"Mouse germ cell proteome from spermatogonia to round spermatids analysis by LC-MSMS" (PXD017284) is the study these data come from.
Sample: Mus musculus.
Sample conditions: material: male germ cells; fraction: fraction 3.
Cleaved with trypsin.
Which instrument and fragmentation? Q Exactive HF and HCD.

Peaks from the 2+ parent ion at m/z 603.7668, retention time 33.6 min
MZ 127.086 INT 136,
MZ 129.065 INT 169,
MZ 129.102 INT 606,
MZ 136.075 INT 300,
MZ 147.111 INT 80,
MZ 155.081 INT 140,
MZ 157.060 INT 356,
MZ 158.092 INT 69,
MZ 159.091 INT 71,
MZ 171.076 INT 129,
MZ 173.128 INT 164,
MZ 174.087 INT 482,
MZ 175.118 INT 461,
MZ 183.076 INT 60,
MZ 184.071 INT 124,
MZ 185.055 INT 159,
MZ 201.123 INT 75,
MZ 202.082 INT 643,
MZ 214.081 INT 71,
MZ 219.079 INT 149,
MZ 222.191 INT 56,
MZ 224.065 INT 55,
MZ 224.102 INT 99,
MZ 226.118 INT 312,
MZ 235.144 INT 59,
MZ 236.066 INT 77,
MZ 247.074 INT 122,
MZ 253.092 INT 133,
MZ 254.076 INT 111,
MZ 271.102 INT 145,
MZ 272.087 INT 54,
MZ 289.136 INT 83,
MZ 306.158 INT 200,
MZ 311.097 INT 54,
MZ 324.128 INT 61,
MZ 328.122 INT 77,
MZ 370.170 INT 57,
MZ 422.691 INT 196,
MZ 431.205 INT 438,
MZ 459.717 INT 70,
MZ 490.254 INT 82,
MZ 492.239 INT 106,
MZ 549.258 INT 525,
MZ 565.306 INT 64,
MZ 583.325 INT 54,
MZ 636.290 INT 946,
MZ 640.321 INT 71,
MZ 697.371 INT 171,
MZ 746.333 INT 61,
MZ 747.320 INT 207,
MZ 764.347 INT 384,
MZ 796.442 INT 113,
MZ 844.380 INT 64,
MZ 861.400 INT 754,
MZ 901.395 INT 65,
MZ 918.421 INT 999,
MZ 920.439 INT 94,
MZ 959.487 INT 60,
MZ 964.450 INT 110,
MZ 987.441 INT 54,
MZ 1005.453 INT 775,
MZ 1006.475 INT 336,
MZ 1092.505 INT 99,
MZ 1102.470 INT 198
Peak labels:
m/z 175.118: y(1) +R
m/z 306.158: y(2) +M
m/z 492.239: y(3) +W
m/z 549.258: y(4) +G
m/z 636.290: y(5) +S
m/z 764.347: y(6) +Q
m/z 861.400: y(7) +P
m/z 431.205: y(7) 2+
m/z 918.421: y(8) +G
m/z 459.717: y(8) 2+
m/z 1005.453: y(9) +S
m/z 202.082: b(2) +NS
m/z 158.092: y(1)-NH3
m/z 746.333: y(6)-H2O
m/z 747.320: y(6)-NH3
m/z 844.380: y(7)-NH3
m/z 422.691: y(7)-NH3 2+
m/z 987.441: y(9)-H2O
m/z 184.071: b(2)-H2O
m/z 185.055: b(2)-NH3
m/z 271.102: b(3)-H2O
m/z 272.087: b(3)-NH3
m/z 328.122: b(4)-H2O
m/z 174.087: a(2)
m/z 127.086: int. GP-CO
m/z 155.081: int. GP
m/z 226.118: int. PQ
m/z 370.170: int. SGPQ
m/z 159.091: imm(W)
Candidate sequences:
* NSSGPQSGWMR (very strong)
Elemental formula: C49H75N17O17S
Calculated mass: 1205.5248 Da
Precursor error: -4.7 ppm
Bond coverage: 9 of 10
From protein: SR-related CTD-associated factor 11 (Scaf11, E9PZM7)
Species: Mus musculus
Observed mass: 1205.519 Da
Order not fixed by the main ion series: N1-S2